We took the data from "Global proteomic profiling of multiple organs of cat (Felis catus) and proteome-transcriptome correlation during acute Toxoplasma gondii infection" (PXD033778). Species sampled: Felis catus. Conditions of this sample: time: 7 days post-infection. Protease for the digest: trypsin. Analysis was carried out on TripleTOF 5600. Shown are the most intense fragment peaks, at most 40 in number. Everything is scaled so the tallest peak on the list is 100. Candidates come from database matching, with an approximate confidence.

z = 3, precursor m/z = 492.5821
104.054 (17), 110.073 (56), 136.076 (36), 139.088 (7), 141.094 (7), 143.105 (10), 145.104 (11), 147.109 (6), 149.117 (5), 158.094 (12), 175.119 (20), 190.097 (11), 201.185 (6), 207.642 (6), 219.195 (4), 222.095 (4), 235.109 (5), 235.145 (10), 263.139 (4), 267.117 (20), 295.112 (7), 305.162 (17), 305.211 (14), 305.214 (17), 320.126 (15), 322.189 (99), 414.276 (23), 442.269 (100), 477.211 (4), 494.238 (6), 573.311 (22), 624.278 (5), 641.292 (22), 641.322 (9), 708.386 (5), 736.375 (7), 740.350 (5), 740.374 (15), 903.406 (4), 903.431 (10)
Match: (+304.21)-HMYVFGDFR
Confidence in the match: firm
Other candidates: none found
Modified residues: an iTRAQ 8-plex tag on the N-terminus; Elemental formula: C62[13C]7H98N17[15N]O16S; Error: -6.0 ppm; Matched intensity: 83%; Bonds covered: 7 of 8; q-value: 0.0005; Protein: Endoplasmic reticulum protein 44 (ERP44, A0ABI7X669); Position in protein: 407-415; Organism: Felis catus; Measured neutral mass: 1474.724 Da
Ions assigned: 104.054 imm(M), 110.073 imm(H), 136.076 imm(Y), 158.094 y1-17, 175.119 y1, 235.145 int. YV-28, 263.139 int. YV, 267.117 int. MY-28, 295.112 int. MY, 305.162 y2-17, 305.214 tag ion, 320.126 int. FGD, 322.189 y2, 414.276 a1, 442.269 b1, 477.211 y4-17, 494.238 y4, 573.311 b2, 624.278 y5-17, 641.292 y5, 708.386 a3, 736.375 b3, 740.374 y6, 903.431 y7